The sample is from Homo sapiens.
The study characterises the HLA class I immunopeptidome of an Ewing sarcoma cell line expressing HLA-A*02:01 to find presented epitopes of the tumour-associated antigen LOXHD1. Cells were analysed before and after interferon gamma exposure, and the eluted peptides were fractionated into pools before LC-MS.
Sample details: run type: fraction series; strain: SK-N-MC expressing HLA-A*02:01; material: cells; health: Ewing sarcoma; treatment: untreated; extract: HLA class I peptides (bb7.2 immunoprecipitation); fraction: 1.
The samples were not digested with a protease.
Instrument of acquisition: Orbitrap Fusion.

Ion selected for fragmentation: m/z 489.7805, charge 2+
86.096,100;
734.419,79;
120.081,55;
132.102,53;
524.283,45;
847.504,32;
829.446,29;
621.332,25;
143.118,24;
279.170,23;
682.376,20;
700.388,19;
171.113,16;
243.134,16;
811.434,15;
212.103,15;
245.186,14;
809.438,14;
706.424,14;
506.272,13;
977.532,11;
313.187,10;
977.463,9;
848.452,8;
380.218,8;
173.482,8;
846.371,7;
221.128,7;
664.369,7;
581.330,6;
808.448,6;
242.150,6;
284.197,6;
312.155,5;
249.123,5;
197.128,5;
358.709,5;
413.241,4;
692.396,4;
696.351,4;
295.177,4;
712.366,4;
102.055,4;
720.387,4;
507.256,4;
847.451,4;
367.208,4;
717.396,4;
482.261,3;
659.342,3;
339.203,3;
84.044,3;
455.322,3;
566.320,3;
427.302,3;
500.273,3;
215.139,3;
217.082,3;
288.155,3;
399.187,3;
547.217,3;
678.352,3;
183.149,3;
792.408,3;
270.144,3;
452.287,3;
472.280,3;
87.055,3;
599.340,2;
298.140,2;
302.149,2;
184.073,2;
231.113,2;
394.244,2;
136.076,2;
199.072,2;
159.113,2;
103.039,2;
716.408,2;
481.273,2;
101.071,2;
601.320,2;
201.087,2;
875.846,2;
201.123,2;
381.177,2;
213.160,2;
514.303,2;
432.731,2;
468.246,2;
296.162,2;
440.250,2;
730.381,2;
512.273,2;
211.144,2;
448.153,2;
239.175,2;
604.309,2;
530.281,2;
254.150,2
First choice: AVIESVTFL 99%
Modifications: none
Elemental formula: C46H75N9O14
Theoretical neutral mass: 977.5433 Da
Error: +3.2 ppm
Backbone bonds with an ion: 7 of 8
Protein match: Dual E2 ubiquitin-conjugating enzyme/E3 ubiquitin-protein ligase BIRC6 (BIRC6, Q9NR09)
Protein positions: 2858-2866
Species: Homo sapiens
Residues whose order the peaks leave open: A1-V2
Interpreted peaks:
86.096  imm(L/I)
120.081  imm(F)
132.102  y1
829.446  b8-H2O
143.118  a2
279.170  y2
682.376  b7-H2O
700.388  b7
171.113  b2
243.134  internal IE
380.218  y3
221.128  internal TF-CO
581.330  b6-H2O
808.448  y7
284.197  b3
249.123  internal TF
413.241  b4
102.055  imm(E)
847.451  b8
482.261  b5-H2O
84.044  imm(E-H2O)
566.320  y5
500.273  b5
215.139  internal IE-CO
217.082  internal ES
288.155  internal SVT
270.144  internal SVT-H2O
472.280  a5
599.340  b6
231.113  internal TF-H2O
199.072  internal ES-H2O
201.123  internal VT
213.160  internal VI
Probable second peptide in the scan: QLAPNPLLL/2 at m/z 489.80, with b2 242.150, y2 245.186, b3 313.187, y4 455.322, b5 524.283, b6 621.332, b7 734.419, b8 847.504